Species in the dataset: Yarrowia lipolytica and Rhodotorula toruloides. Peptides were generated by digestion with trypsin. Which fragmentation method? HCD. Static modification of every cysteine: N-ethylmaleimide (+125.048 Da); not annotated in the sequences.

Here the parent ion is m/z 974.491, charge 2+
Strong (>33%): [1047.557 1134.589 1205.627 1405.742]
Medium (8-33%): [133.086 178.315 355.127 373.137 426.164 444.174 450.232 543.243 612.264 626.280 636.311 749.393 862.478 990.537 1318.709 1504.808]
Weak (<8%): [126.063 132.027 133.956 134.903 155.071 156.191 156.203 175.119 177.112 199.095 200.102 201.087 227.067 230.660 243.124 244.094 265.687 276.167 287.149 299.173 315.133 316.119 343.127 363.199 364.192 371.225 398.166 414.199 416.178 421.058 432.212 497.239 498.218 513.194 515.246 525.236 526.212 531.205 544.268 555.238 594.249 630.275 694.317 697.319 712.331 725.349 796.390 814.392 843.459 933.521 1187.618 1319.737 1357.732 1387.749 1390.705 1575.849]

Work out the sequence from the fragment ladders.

Given a precursor m/z of 974.491 and a charge of 2+, the neutral mass equals 1946.967 Da.

The y series is read from the C-terminus and starts from water plus a proton (19.018):
y1 175.119: +156.101 = R
y2 276.167: +101.048 = T
y3 363.199: +87.032 = S
y4 450.232: +87.033 = S
y5 636.311: +186.079 = W
y6 749.393: +113.082 = L/I
y7 862.478: +113.085 = L/I
y8 933.521: +71.043 = A
y9 990.537: +57.016 = G
y10 1047.557: +57.020 = G
y11 1134.589: +87.032 = S
y12 1205.627: +71.038 = A
y13 1318.709: +113.082 = L/I
y14 1405.742: +87.033 = S
y15 1504.808: +99.066 = V
y16 1575.849: +71.041 = A
From: last y ion; to: whole peptide (MH+); difference: 372.13 = an open gap

Reading from the N-terminal end, the b series starts at a proton (1.007):
b? 373.137: +372.130 = an open gap
b? 444.174: +71.037 = A
b? 543.243: +99.069 = V
b? 630.275: +87.032 = S
b? 814.392: +184.117 = a mass that would fit A + L/I

These steps get as far as (372.130 Da)AVSLASGGALLWSSTR, leaving the gaps open. I and L are not distinguished.

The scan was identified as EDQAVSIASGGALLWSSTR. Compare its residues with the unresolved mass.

EDQ accounts for the 372.130 gap (calc. 372.128).
Calculated mass 1946.970 Da; observed 1946.967 Da.

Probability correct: 0.99
Peaks accounted for: y1 = 175.119 | y2 = 276.167 | y3 = 363.199 | y4 = 450.232 | y5 = 636.311 | y6 = 749.393 | y7 = 862.478 | y8 = 933.521 | y9 = 990.537 | y10 = 1047.557 | y11 = 1134.589 | y12 = 1205.627 | y13 = 1318.709 | y14 = 1405.742 | y15 = 1504.808 | y16 = 1575.849 | b3 = 373.137 | b4 = 444.174 | b5 = 543.243 | b6 = 630.275 | b8 = 814.392 | y12-H2O = 1187.618 | y17-H2O²⁺ = 843.459 | b2-H2O = 227.067 | b3-H2O = 355.127 | b4-H2O = 426.164 | b5-H2O = 525.236 | b5-NH3 = 526.212 | b6-H2O = 612.264 | b7-H2O = 725.349 | b8-H2O = 796.390 | a4 = 416.178 | a5 = 515.246 | internal-QA = 200.102 | internal-DQ = 244.094 | internal-QAV = 299.173 | internal-DQAV = 414.199